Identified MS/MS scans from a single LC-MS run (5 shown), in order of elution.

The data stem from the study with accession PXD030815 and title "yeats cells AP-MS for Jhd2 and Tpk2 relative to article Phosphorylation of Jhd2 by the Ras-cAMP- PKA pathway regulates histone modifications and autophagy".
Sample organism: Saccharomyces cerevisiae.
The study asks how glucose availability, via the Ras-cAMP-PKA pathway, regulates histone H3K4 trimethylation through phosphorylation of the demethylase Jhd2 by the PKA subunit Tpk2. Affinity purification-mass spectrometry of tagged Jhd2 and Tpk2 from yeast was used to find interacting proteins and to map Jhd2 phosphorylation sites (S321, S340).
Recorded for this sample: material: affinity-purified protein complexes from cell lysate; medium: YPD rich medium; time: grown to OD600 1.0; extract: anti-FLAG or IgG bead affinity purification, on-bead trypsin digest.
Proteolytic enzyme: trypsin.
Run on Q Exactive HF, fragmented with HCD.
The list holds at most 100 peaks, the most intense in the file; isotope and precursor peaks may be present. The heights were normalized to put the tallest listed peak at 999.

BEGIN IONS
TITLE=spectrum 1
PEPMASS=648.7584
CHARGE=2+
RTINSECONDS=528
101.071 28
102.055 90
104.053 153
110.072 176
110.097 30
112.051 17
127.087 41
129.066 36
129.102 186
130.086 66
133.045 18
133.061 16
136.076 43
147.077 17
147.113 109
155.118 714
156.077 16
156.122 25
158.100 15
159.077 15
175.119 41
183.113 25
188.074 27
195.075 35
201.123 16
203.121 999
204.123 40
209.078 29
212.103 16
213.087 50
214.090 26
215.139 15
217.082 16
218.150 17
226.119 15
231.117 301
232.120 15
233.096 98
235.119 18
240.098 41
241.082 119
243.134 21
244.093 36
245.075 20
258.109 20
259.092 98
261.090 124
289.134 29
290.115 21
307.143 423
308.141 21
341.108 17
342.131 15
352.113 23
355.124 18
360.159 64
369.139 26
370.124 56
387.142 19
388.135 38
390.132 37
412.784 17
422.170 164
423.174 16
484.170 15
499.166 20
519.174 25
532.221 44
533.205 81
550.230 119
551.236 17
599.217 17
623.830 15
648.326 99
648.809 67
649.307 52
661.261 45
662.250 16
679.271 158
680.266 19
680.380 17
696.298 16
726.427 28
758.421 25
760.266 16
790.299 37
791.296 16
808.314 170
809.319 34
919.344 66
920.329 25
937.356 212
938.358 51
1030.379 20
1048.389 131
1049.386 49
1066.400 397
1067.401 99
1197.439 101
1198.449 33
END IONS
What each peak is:
* 147.11 = y1
* 307.14 = y2
* 422.17 = y3
* 550.23 = y4
* 679.27 = y5
* 808.31 = y6
* 937.36 = y7
* 1066.40 = y8
* 1197.44 = y9
* 599.22 = y9^2
* 231.12 = b2
* 360.16 = b3
* 129.10 = y1-18
* 130.09 = y1-17
* 289.13 = y2-18
* 290.12 = y2-17
* 532.22 = y4-18
* 533.21 = y4-17
* 661.26 = y5-18
* 662.25 = y5-17
* 790.30 = y6-18
* 919.34 = y7-18
* 920.33 = y7-17
* 1048.39 = y8-18
* 203.12 = a2
* 233.10 = internal ME-28
* 240.10 = internal EQ-18
* 241.08 = internal EE-18
* 244.09 = internal QD
* 258.11 = internal EQ
* 259.09 = internal EE
* 261.09 = internal ME
* 370.12 = internal EEE-18
* 388.14 = internal EEE
* 390.13 = internal MEE
* 519.17 = internal MEEE
* 101.07 = immonium Q
* 102.06 = immonium E
* 104.05 = immonium M
* 133.05 = immonium C(cam)
* 204.12 = a2 isotope
* 232.12 = b2 isotope
* 423.17 = y3 isotope
* 551.24 = y4 isotope
* 791.30 = y6-18 isotope
* 809.32 = y6 isotope
* 938.36 = y7 isotope
* 1049.39 = y8-18 isotope
* 1067.40 = y8 isotope
* 1198.45 = y9 isotope
Proposed sequence: VMEEEEQDC[+57.0215]K (very high)
Error: +1.0 ppm
Stretches of unproven order: none

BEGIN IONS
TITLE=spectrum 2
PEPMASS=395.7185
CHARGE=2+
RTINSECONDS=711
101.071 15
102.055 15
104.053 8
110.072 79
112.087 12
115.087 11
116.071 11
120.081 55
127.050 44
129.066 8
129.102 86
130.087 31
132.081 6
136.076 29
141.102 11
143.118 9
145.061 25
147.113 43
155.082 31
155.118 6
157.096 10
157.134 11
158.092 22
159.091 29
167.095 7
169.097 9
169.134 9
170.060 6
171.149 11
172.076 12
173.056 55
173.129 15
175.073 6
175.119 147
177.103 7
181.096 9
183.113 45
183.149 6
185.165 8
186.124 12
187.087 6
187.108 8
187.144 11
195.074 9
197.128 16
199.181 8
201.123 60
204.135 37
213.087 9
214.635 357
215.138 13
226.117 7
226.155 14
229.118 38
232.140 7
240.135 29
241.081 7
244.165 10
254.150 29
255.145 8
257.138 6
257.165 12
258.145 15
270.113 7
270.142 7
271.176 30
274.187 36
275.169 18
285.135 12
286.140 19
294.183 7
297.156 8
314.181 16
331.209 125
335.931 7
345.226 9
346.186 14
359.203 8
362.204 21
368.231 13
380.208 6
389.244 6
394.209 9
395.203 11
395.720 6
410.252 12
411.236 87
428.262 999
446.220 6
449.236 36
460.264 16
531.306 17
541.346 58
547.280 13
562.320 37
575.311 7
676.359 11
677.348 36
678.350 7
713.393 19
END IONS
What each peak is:
* 147.11 = y1
* 204.14 = y2
* 275.17 = y3
* 362.20 = y4
* 449.24 = y5
* 562.32 = y6
* 677.35 = y7
* 229.12 = b2
* 129.10 = y1-18
* 130.09 = y1-17
* 186.12 = y2-18
* 187.11 = y2-17
* 258.15 = y3-17
* 201.12 = a2
* 395.72 = precursor^2
* 678.35 = y7 isotope
Proposed sequence: LDLSSAGK (high)
Error: -1.0 ppm
Stretches of unproven order: none

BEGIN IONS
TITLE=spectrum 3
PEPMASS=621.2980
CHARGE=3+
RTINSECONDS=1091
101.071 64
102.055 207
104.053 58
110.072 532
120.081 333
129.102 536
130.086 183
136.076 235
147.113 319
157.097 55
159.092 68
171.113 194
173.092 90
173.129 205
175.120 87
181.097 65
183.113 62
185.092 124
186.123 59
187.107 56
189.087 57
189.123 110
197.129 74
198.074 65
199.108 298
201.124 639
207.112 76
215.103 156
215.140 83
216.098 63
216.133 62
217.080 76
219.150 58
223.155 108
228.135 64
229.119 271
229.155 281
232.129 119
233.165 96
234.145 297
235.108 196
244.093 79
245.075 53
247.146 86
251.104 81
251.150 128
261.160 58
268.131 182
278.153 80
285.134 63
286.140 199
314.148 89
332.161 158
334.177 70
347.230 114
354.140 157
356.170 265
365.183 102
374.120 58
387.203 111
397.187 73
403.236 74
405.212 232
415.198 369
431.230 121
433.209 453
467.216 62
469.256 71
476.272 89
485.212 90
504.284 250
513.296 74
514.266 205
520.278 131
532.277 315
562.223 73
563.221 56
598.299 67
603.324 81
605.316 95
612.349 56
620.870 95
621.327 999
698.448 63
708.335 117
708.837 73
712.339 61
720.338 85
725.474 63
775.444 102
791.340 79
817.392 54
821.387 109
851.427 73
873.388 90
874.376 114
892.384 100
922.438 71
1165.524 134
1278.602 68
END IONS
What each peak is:
* 147.11 = y1
* 234.15 = y2
* 347.23 = y3
* 476.27 = y4
* 605.32 = y5
* 720.34 = y6
* 821.39 = y7
* 922.44 = y8
* 1165.52 = y10
* 1278.60 = y11
* 708.34 = y12^2
* 817.39 = y14^2
* 229.12 = b2
* 129.10 = y1-18
* 130.09 = y1-17
* 216.13 = y2-18
* 201.12 = a2
* 356.17 = internal AFH
* 374.12 = internal DEE
* 469.26 = internal AFHI
* 485.21 = internal EAFH
* 102.06 = immonium E
* 110.07 = immonium H
* 120.08 = immonium F
* 708.84 = y12^2 isotope
Proposed sequence: VEAFHINETTDEEISK (very high)
Error: -1.1 ppm
Stretches of unproven order: V1-E2, A3-F4, N7-E8

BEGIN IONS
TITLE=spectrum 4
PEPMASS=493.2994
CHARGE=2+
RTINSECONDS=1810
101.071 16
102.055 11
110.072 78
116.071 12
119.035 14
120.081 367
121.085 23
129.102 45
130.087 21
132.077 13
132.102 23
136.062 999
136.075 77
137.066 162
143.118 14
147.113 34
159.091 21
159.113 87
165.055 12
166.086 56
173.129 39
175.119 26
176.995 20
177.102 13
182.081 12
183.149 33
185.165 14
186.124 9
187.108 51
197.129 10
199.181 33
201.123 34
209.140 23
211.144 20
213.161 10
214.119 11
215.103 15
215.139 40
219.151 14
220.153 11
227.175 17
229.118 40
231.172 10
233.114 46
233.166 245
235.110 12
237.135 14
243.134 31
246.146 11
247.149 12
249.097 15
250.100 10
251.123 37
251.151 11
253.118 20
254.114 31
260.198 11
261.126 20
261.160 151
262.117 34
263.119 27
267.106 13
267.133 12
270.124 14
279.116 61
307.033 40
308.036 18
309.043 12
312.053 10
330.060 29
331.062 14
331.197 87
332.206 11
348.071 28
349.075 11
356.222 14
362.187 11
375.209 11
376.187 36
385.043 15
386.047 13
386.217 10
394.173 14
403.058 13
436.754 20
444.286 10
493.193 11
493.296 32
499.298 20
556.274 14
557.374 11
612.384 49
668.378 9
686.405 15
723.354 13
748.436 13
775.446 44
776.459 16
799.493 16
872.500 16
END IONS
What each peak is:
* 175.12 = y1
* 386.22 = y3
* 499.30 = y4
* 612.38 = y5
* 775.45 = y6
* 872.50 = y7
* 436.75 = y7^2
* 211.14 = b2
* 183.15 = a2
* 493.30 = precursor^2
* 136.08 = immonium Y
Proposed sequence: LPYLLNPR (high)
Error: +8.7 ppm
Stretches of unproven order: N6-P7

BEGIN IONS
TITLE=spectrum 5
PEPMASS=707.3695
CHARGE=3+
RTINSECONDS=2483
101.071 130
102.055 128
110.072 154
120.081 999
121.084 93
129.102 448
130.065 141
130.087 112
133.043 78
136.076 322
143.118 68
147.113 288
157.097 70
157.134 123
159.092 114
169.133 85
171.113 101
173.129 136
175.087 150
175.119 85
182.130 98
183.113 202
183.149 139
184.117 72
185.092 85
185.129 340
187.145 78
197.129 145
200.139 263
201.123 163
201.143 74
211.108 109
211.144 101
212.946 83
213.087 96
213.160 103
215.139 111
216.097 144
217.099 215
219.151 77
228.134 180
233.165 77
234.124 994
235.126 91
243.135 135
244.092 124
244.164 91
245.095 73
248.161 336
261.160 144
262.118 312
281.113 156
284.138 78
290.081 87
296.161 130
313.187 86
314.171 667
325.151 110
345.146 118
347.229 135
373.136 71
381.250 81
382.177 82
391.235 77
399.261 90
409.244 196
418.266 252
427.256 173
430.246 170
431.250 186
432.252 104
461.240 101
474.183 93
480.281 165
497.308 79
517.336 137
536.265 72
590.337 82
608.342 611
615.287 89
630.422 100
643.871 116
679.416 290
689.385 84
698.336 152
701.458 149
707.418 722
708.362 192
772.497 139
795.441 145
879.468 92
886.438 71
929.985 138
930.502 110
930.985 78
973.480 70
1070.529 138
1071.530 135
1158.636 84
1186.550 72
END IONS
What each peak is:
* 147.11 = y1
* 248.16 = y2
* 347.23 = y3
* 418.27 = y4
* 517.34 = y5
* 630.42 = y6
* 701.46 = y7
* 772.50 = y8
* 1158.64 = y11
* 643.87 = y12^2
* 879.47 = y16^2
* 929.99 = y17^2
* 262.12 = b2
* 129.10 = y1-18
* 130.09 = y1-17
* 201.12 = y4-17^2
* 234.12 = a2
* 373.14 = internal NEE
* 474.18 = internal TNEE
* 101.07 = immonium Q
* 102.06 = immonium E
* 120.08 = immonium F
* 121.08 = immonium F isotope
* 235.13 = a2 isotope
Proposed sequence: NFTNEEVKEEQAALVAVTK (very high)
Error: +3.3 ppm
Stretches of unproven order: N1-F2, N4-V7, E9-Q11